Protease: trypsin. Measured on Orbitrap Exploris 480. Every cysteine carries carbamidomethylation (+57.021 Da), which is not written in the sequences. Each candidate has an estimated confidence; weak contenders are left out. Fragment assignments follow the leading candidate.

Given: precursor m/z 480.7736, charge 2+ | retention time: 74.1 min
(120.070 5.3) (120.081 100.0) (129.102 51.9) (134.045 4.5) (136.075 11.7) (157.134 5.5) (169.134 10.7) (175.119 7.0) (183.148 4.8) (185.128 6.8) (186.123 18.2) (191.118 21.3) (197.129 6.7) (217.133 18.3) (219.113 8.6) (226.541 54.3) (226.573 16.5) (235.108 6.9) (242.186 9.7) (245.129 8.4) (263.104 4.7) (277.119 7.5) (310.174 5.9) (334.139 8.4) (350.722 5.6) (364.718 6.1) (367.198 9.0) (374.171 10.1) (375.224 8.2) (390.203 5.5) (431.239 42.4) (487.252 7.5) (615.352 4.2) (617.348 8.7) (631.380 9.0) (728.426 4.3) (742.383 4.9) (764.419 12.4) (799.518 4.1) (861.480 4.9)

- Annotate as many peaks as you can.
  y1 = 134.045, y3 = 375.224, y5 = 617.348, y6 = 764.419, y7^2+ = 431.239, b2 = 197.129, a2 = 169.134, PFE internal = 374.171, FEI internal = 390.203, PFEI internal = 487.252, PFEIK internal = 615.352, immonium F = 120.081

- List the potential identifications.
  {"VPFEIKID": "98%"}